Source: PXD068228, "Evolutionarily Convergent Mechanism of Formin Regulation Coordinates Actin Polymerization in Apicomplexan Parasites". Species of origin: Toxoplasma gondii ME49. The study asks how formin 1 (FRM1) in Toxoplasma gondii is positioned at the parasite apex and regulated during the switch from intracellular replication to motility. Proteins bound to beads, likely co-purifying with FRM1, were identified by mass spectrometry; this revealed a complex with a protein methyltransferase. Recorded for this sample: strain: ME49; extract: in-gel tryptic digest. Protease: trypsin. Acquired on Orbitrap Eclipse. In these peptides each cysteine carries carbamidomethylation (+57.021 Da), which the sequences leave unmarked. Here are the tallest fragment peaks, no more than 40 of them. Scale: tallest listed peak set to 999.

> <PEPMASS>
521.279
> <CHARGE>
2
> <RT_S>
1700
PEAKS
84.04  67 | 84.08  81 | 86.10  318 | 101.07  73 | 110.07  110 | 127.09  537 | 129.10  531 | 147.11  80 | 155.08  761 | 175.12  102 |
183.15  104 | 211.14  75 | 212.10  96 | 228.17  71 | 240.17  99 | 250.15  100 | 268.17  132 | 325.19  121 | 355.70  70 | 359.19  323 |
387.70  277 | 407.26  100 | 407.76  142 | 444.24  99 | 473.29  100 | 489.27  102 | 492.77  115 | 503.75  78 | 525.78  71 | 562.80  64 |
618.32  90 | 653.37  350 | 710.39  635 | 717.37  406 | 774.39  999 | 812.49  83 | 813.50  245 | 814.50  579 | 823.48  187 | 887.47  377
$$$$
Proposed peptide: GPLGPM[Oxidation]GQIR [very strong, 99%]
Modifications: oxidation on M6
Elemental formula: C44H76N14O13S
Matched intensity: 72%
Cleavages seen: 6 of 9
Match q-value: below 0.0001
Protein match: K Homology domain-containing protein (TGME49_241170, S8FAG1)
Position in protein: 1149-1158
Order not fixed by the main ion series: P5-M6, G7-I9
Ion assignments: y7 = 774.39, b2 = 155.08, y7-CH4SO = 710.39, a2 = 127.09, y6 = 717.37, y8 = 887.47, y6-CH4SO = 653.37, y6++ = 359.19, imm(L/I) = 86.10, y7++ = 387.70, y8-CH4SO = 823.48, b3 = 268.17, b4 = 325.19, y9++ = 492.77, internal PL-CO = 183.15, y1 = 175.12, y4 = 473.29, b3-H2O = 250.15, y8++ = 444.24, a3 = 240.17, internal PL = 211.14, imm(Q) = 101.07, y7-CH4SO++ = 355.70, imm(Q-NH3) = 84.04